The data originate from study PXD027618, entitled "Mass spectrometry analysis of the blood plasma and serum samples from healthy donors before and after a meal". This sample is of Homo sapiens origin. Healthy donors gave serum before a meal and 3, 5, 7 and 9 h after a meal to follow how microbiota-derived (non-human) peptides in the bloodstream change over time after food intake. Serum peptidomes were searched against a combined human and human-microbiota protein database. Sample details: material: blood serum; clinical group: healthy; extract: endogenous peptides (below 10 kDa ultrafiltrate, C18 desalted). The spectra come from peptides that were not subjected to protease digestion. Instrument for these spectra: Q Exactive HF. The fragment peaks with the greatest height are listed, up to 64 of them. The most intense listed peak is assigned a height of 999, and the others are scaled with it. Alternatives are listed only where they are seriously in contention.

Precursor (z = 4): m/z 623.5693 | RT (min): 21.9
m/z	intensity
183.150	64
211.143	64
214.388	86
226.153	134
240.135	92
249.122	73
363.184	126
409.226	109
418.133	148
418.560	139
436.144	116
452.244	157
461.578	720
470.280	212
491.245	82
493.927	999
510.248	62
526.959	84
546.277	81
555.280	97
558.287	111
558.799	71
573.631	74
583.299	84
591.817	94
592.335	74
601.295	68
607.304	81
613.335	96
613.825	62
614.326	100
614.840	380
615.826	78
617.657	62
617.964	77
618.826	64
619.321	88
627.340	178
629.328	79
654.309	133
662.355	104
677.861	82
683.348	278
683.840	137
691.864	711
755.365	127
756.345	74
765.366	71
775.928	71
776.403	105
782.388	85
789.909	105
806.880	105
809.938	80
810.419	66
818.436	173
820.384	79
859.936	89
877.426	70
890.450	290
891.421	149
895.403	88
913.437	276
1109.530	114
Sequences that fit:
1. RLRLREDENAEPVGTTYQKTD 0.99
Modified residues: none | Elemental formula: C104H171N33O38 | Calculated monoisotopic mass: 2490.2463 Da | Precursor mass error: +0.7 ppm | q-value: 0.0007 | From protein: Drebrin (DBN1, Q16643) | Organism: Homo sapiens | Order not fixed by the main ion series: R1-D7, E8-N9, K19-D21
Explained peaks: 493.927 b12^3 | 461.578 b11^3 | 691.864 b11^2 | 683.348 b11-NH3^2 | 913.437 y8 | 470.280 b7^2 | 627.340 b10^2 | 818.436 b14^2 | 418.560 b10^3 | 683.840 b11-NH3^2+i | 654.309 y5 | 755.365 y6 | 363.184 y3 | 1109.530 y10 | 789.909 b13^2 | 555.280 y10^2 | 613.335 b16^3 | 591.817 b9^2 | 859.936 b15-H2O^2 | 895.403 y8-H2O | 619.321 p-NH3^4 | 526.959 b13^3 | 583.299 b9-NH3^2 | 491.245 y4 | 546.277 y10-H2O^2 | 809.938 b14-NH3^2 | 618.826 b10-NH3^2